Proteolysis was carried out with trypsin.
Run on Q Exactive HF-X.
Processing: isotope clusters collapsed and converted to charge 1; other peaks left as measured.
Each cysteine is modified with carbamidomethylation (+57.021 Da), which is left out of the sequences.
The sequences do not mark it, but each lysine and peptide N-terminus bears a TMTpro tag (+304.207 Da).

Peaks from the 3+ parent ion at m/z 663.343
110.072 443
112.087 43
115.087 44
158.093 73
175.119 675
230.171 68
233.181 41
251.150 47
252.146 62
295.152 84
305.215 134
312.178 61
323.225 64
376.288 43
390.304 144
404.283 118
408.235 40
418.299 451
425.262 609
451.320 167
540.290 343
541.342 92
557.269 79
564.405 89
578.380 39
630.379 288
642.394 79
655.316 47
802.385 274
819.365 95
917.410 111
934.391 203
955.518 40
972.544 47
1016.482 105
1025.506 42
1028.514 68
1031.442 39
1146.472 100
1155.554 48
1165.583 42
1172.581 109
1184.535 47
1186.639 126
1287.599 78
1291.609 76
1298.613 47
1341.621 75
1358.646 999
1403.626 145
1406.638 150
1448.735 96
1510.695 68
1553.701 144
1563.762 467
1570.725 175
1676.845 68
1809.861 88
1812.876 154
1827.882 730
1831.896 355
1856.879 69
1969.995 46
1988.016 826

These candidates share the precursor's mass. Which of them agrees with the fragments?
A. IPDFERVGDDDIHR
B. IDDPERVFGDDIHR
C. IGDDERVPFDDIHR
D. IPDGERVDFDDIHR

D - IPDGERVDFDDIHR.

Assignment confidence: almost certain
Peaks accounted for: 1358.646 y11; 1988.016 p; 175.119 y1; 425.262 y3; 1563.762 b11; 418.299 b1; 110.072 Imm-H; 540.290 y4; 630.379 b3; 802.385 y6; 1570.725 y13; 390.304 a1; 1553.701 y13-NH3; 305.215 cleaved tag; 1186.639 b8; 917.410 y7; 1172.581 y9; 1016.482 y8; 1448.735 b10; 295.152 y2-NH3; 1341.621 y11-NH3; 158.093 y1-NH3; 1676.845 b12; 312.178 y2; 1155.554 y9-NH3; 655.316 y5; 972.544 b6; 251.150 int. IH; 112.087 Imm-R-NH3; 955.518 b6-NH3; 408.235 y3-NH3